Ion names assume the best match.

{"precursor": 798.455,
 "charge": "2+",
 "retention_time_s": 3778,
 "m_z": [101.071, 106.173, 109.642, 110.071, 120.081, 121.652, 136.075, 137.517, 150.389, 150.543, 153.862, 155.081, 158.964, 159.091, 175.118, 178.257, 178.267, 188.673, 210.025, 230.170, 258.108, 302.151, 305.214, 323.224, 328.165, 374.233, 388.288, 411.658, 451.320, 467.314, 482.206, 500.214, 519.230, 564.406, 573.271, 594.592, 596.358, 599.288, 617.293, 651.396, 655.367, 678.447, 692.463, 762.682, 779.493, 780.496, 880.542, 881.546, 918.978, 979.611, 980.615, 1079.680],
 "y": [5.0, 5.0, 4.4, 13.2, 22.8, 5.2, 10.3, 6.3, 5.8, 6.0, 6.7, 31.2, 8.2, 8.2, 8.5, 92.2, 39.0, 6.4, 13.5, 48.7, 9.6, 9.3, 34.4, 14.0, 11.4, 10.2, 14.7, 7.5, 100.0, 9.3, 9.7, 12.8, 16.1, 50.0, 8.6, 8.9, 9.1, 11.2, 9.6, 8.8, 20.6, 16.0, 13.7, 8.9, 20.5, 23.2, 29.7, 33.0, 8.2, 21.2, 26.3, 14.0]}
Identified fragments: 451.32: y1, 564.41: y2, 305.21: intact tag, 881.55: y5 isotope, 155.08: b2, 880.54: y5, 120.08: imm F, 979.61: y6, 779.49: y4, 678.45: y3, 500.21: b5-H2O, 599.29: b6-H2O, 617.29: b6, 302.15: b3
Peptide candidates:
- GPFTDVVTTNLK(tmtpro) | very strong
Calculated monoisotopic mass: 1594.8891 Da; Measured neutral mass: 1594.895 Da; Stretches of unproven order: G1-P2, T4-V6

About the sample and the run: The biological source of the sample is Mus musculus. Protein cleavage by trypsin. Recorded with HCD fragmentation (instrument: Orbitrap Fusion Lumos).